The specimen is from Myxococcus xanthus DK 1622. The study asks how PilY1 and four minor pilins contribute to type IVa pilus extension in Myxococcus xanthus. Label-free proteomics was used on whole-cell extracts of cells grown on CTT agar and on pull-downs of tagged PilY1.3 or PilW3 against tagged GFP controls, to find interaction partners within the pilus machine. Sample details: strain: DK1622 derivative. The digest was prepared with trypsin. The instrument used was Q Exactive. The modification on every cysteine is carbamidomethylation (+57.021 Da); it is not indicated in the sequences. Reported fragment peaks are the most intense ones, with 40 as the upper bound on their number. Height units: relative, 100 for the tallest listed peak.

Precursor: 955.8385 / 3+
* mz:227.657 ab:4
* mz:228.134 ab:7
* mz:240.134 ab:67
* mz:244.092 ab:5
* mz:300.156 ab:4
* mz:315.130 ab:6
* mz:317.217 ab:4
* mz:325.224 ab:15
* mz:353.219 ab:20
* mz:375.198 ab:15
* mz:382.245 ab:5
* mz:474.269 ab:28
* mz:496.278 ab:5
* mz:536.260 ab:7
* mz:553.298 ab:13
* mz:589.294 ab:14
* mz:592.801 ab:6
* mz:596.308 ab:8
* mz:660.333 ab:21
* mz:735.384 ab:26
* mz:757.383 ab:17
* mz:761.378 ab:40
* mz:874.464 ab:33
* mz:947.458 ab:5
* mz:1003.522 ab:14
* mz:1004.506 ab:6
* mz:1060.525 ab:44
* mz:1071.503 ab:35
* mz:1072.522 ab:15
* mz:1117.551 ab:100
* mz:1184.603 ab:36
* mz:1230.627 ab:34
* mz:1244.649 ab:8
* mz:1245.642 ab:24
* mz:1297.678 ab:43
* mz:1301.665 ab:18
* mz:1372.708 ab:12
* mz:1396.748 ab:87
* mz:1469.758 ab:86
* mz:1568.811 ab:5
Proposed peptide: KDLWDVQADILVPAALGGEITADVAER
Estimated probability: 0.99
Other possibilities: none
Mods: none
Formula: C127H205N33O42
Calculated mass: 2864.4920 Da
Precursor error: +0.6 ppm
Matched intensity: 87%
Bonds covered: 16 of 26
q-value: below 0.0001
Protein: Glu/Leu/Phe/Val dehydrogenase family protein (MXAN_4327, Q1D4C2)
Taxon: Myxococcus xanthus
Measured neutral mass: 2864.494 Da
Order not shown by the fragments: K1-V6, Q7-D9, G18-E19, A25-R27
Assignments: int. VQ at 228.134, int. PAA at 240.134, int. GGE at 244.092, int. ADI at 300.156, int. QAD at 315.130, int. PAAL at 353.219, y3 at 375.198, y4 at 474.269, b9²⁺ at 536.260, y5 at 589.294, b10²⁺ at 592.801, y6 at 660.333, y15²⁺ at 735.384, b6 at 757.383, y7 at 761.378, y8 at 874.464, y10 at 1060.525, b9 at 1071.503, y11 at 1117.551, b10 at 1184.603, y12 at 1230.627, b11 at 1297.678, y13 at 1301.665, y14 at 1372.708, b12 at 1396.748, y15 at 1469.758, y16 at 1568.811